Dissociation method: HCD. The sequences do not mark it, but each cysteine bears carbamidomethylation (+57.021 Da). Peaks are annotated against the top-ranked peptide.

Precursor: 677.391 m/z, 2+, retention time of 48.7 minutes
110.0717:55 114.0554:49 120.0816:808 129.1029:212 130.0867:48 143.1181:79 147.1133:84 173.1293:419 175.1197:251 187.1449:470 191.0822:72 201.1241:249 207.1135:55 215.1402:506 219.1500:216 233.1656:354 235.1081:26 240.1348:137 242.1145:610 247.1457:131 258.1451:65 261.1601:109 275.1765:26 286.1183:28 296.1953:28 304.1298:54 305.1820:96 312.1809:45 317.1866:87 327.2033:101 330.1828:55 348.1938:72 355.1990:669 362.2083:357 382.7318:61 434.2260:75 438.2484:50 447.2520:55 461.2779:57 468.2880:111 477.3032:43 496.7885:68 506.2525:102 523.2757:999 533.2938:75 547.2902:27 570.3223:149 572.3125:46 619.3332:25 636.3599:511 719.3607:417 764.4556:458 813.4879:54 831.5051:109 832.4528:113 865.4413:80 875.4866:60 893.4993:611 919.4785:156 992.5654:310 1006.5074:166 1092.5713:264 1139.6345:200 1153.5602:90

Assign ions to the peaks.
y1 +R	175.1197
y2 +H	312.1809
y4 +PN	523.2757
y5 +L	636.3599
y6 +K	764.4556
y6++	382.7318
y7 +E	893.4993
y7++	447.2520
y8 +V	992.5654
y8++	496.7885
y9 +F	1139.6345
y9++	570.3223
b2 +TL	215.1402
b3 +F	362.2083
b4 +V	461.2779
b7 +EKL	831.5051
y4-NH3	506.2525
y5-NH3	619.3332
y7-H2O	875.4866
y7-H2O++	438.2484
b5-H2O	572.3125
b7-H2O	813.4879
a2	187.1449
internal FV-CO	219.1500
internal LF-CO	233.1656
internal EK-H2O	240.1348
internal FV	247.1457
internal EK	258.1451
internal LF	261.1601
H immonium	110.0717
F immonium	120.0816

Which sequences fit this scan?
TLFVEKLPNHR (99%)

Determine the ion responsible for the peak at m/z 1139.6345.
The ion at m/z 1139.6345 is y9, corresponding to the last 9 residues (FVEKLPNHR), charge 1+.

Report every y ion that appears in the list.
y1, y2, y4, y5, y6, y7, y8 and y9.

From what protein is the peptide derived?
AMSH-like protease (STAMBPL1, Q96FJ0), residues 83 to 93.

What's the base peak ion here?
The ion y4 accounts for m/z 523.2757: the last 4 residues (PNHR), charge 1+.